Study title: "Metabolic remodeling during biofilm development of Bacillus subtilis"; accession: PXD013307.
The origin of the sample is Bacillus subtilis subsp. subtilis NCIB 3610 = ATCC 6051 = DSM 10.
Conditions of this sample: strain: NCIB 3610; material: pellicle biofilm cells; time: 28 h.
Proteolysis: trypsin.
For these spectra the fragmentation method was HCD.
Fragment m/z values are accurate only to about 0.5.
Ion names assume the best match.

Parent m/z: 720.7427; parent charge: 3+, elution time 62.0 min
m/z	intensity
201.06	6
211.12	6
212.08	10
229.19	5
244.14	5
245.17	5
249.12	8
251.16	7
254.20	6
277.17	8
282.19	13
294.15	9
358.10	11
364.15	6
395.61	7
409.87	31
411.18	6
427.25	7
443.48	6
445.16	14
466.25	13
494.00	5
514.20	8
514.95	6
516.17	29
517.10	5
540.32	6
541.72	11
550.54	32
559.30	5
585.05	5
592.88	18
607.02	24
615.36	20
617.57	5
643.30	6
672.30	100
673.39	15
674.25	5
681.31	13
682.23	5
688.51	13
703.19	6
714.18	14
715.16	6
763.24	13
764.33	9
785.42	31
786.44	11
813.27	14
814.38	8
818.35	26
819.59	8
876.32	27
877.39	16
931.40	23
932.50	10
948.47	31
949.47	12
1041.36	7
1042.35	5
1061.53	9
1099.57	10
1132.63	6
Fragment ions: 445.16 y4; 516.17 y5 +A; 672.30 y7 +GV; 785.42 y8 +L; 948.47 y9 +Y; 1061.53 y10 +I; 1132.63 y11 +A; 212.08 b2 +PN; 681.31 b6; 818.35 b7 +H; 409.87 b7^2+; 931.40 b8 +I; 466.25 b8^2+; 514.95 b9^2+ +P; 1099.57 b10 +A; 550.54 b10^2+; 607.02 b11^2+ +I; 541.72 b10-NH3^2+ or b10-H2O^2+; 615.36 y6 or y12^2+; 688.51 b12^2+ or y19^3+; 517.10 y5 M+1; 673.39 y7 M+1; 682.23 b6 M+1; 786.44 y8 M+1; 932.50 b8 M+1; 949.47 y9 M+1
Proposed peptide: PNGWLLHIPAIYLGVAQAAR (0.99)
Mods: none
Chemical formula: C102H158N28O24
Error: +2.7 ppm
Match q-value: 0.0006
Protein match: Putative acyl-CoA dehydrogenase YdbM (ydbM, P96608)
Location: 235-254
Protein's organism: Bacillus subtilis
Observed mass: 2159.206 Da
Order not fixed by the main ion series: P1-N2, G3-L6, G14-V15, Q17-R20